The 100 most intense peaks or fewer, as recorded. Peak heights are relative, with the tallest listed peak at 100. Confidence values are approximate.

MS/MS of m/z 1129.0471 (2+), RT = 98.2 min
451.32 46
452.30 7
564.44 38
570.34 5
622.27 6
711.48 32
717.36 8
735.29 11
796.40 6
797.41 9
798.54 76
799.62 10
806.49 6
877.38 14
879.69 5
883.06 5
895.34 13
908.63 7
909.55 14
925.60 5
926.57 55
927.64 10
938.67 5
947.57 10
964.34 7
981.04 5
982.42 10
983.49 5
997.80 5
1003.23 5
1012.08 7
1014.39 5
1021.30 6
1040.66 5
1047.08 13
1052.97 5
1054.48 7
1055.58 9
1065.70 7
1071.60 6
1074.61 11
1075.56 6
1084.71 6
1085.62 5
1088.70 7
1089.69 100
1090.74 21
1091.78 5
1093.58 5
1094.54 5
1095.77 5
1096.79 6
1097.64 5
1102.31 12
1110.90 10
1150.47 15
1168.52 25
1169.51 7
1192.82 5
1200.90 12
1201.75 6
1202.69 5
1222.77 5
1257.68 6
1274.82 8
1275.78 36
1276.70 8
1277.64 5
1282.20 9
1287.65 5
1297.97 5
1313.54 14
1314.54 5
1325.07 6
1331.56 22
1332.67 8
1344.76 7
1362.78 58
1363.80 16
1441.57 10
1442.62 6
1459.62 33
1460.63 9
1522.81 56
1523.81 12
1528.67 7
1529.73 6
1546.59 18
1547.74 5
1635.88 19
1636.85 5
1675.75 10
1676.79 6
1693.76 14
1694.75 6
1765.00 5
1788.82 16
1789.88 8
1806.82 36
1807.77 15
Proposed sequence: FSEEELC(cam)SWYQSFLK(tmtpro)
Probability: 0.99
Also possible: none in contention
Theoretical neutral mass: 2256.0734 Da; Precursor error: +2.8 ppm; Matched intensity: 78%; Organism: Homo sapiens; Precursor neutral mass: 2256.080 Da; Order taken from the database: none
Ions assigned:
451.32: y1
452.30: y1 M+1
564.44: y2
622.27: b5
711.48: y3
717.36: b6-H2O
735.29: b6
798.54: y4
799.62: y4 M+1
877.38: b7-H2O
883.06: y11^2+
895.34: b7
908.63: y5-H2O
909.55: y5-NH3
926.57: y5
927.64: y5 M+1
947.57: y12^2+
964.34: b8-H2O
982.42: b8
983.49: b8 M+1
1012.08: y13^2+
1055.58: y14^2+
1071.60: y6-H2O
1089.69: y6
1090.74: y6 M+1
1150.47: b9-H2O
1168.52: b9
1169.51: b9 M+1
1257.68: y7-H2O
1275.78: y7
1276.70: y7 M+1
1313.54: b10-H2O
1314.54: b10-H2O M+1
1331.56: b10
1332.67: b10 M+1
1344.76: y8-H2O
1362.78: y8
1363.80: y8 M+1
1441.57: b11-H2O
1459.62: b11
1460.63: b11 M+1
1522.81: y9
1523.81: y9 M+1
1528.67: b12-H2O
1546.59: b12
1547.74: b12 M+1
1635.88: y10
1636.85: y10 M+1
1675.75: b13-H2O
1693.76: b13
1694.75: b13 M+1
1765.00: y11
1788.82: b14-H2O
1806.82: b14
1807.77: b14 M+1

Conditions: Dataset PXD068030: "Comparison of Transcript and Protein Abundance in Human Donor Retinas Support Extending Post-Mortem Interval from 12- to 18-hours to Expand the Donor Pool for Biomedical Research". The sample was taken from Homo sapiens. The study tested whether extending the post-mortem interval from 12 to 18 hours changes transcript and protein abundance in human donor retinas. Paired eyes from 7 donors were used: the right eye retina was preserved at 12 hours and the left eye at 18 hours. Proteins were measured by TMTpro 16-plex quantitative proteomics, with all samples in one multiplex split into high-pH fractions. Experimental condition: material: retina (macular punch inferior to fovea); mixed in multiplex: post-mortem interval 12 h and 18 h, 7 donors; fraction: high pH fraction 29% acetonitrile. The sample was digested using trypsin. The peptide ions were fragmented by CID; the mass spectrometer was Orbitrap Eclipse. Low-resolution MS/MS; allow 0.5 m/z on fragment masses.